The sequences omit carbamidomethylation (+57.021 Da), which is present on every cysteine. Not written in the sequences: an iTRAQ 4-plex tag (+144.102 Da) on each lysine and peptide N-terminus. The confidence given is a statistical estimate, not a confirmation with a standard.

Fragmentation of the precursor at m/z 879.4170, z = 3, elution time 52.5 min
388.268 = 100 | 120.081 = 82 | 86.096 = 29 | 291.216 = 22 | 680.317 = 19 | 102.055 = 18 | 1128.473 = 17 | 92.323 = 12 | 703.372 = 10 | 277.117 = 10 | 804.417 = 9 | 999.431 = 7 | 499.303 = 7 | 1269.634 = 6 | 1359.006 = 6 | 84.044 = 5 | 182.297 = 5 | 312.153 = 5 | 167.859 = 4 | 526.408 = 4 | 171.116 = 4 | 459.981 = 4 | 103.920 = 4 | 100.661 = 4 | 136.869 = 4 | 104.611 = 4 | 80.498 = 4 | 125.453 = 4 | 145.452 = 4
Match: LFCDFGDEFEVLDTTGEEPK - strong
Mods: only the fixed ones
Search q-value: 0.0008
Observed mass: 2635.229 Da
What each peak is: {"y1": 291.216, "y2": 388.268, "y5": 703.372, "y6": 804.417, "b4": 680.317, "b7": 999.431, "b8": 1128.473, "y3-18": 499.303, "internal EF": 277.117, "immonium E-18": 84.044, "immonium L/I": 86.096, "immonium E": 102.055, "immonium F": 120.081}

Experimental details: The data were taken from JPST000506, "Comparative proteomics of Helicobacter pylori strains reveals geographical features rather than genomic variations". Experimental condition: organism: Helicobacter pylori. Protease: trypsin.